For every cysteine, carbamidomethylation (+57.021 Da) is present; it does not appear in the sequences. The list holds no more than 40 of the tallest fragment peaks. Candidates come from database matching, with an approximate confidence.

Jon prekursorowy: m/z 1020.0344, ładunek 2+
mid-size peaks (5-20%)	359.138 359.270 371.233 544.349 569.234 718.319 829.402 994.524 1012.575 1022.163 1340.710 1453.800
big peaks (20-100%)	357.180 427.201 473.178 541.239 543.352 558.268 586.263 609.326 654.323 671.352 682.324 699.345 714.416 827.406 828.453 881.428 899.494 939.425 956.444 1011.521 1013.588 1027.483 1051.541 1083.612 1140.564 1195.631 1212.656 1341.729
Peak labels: y9 at 899.494, b5 at 586.263, y5 at 543.352, b6 at 699.345, a5 at 558.268, y11 at 1083.612, b9 at 1027.483, b7 at 827.406, b4 at 473.178, y8 at 828.453, b8 at 956.444, precursor-NH3++ at 1011.521, y7 at 714.416, y12 at 1212.656, b6-NH3 at 682.324, a6 at 671.352, b10 at 1140.564, b8-NH3 at 939.425, y12-NH3 at 1195.631, y14 at 1453.800, y10 at 1012.575, b5-NH3 at 569.234, b3 at 359.138, y3 at 359.270, y13 at 1340.710
Potential peptides: {"DGWNLLQEAIANGNPSLVK": 0.99}
Modified residues: none
Precursor mass error: +2.9 ppm
Matched intensity: 72%
Backbone bonds with an ion: 12 of 18
Precursor neutral mass: 2038.054 Da
Residues whose order the peaks leave open: D1-W3, G13-N14, P15-S16, L17-K19

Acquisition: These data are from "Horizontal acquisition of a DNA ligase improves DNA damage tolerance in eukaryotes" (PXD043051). Sampled organism(s): Adineta vaga. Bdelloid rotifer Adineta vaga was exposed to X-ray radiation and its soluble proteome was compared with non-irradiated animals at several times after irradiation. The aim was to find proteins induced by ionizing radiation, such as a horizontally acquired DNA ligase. Sample conditions: material: whole animal soluble protein extract. Enzyme used for proteolysis: trypsin. The mass spectrometer was timsTOF Pro.